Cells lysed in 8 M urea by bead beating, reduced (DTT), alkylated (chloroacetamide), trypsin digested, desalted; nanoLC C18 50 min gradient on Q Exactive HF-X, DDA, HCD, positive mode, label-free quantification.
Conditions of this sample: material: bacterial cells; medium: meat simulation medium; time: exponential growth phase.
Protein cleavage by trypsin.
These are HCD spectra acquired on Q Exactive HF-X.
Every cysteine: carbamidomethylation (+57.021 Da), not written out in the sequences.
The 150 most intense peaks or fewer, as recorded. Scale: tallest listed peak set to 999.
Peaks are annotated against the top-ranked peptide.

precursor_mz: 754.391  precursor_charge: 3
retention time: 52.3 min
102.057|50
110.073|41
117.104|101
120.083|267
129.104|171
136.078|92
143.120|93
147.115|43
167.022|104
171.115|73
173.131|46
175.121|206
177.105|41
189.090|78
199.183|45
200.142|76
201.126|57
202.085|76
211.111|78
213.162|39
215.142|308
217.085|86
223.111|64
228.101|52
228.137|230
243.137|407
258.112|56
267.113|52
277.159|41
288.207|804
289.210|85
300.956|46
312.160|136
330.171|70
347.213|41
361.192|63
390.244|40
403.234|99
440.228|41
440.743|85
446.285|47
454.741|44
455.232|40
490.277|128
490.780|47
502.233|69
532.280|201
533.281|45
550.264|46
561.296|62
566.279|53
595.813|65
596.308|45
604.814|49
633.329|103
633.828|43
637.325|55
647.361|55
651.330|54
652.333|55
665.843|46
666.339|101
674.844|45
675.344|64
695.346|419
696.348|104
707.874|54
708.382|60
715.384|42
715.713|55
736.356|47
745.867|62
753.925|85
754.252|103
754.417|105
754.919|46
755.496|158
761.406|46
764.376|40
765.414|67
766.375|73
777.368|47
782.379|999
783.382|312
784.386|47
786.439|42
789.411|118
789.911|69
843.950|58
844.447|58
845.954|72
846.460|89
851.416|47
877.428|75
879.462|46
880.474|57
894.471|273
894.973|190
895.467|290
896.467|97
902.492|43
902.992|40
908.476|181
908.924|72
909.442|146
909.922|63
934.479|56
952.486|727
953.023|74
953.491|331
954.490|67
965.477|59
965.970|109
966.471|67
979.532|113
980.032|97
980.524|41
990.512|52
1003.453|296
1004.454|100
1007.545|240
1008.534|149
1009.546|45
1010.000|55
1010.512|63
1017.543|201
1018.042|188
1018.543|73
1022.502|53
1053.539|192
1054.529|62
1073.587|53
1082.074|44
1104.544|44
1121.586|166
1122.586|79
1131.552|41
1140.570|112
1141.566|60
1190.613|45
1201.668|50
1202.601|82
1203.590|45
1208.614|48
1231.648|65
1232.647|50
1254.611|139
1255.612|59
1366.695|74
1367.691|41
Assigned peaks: [(102.057, "Imm-E"), (110.073, "Imm-H"), (120.083, "Imm-F"), (136.078, "Imm-Y"), (143.120, "internal-LG-CO"), (171.115, "internal-LG"), (173.131, "internal-LS-CO"), (175.121, "y1"), (189.090, "internal-ST"), (201.126, "internal-LS"), (202.085, "internal-NS"), (215.142, "a2"), (243.137, "b2"), (288.207, "y2"), (289.210, "y2+i"), (361.192, "internal-NFV"), (403.234, "y3"), (454.741, "b8^2"), (532.280, "y4"), (533.281, "y4+i"), (561.296, "b10^2"), (595.813, "b11-H2O^2"), (604.814, "b11^2"), (647.361, "b6"), (674.844, "b13-H2O^2"), (675.344, "b13-NH3^2"), (695.346, "y5"), (696.348, "y5+i"), (761.406, "b7"), (782.379, "y6"), (783.382, "y6+i"), (784.386, "y6+2i"), (880.474, "a8"), (895.467, "y7"), (896.467, "y7+i"), (908.476, "b8"), (934.479, "y8-H2O"), (952.486, "y8"), (953.491, "y8+i"), (954.490, "y8+2i"), (990.512, "b9-NH3"), (1007.545, "b9"), (1053.539, "y9"), (1121.586, "b10"), (1122.586, "b10+i"), (1140.570, "y10"), (1141.566, "y10+i"), (1190.613, "b11-H2O"), (1208.614, "b11"), (1254.611, "y11"), (1255.612, "y11+i"), (1366.695, "b13"), (1367.691, "b13+i")]
Proposed peptide: LELGPHNFVNSTGLSYEDIR (near certain, 99%)
Monoisotopic mass: 2260.1124 Da; Bond coverage: 15 of 19; Protein: serine-type D-Ala-D-Ala carboxypeptidase (CNY62_05985, A0A1D2M098); Residues: 160-179; Residues whose order the peaks leave open: L1-E2, L3-H6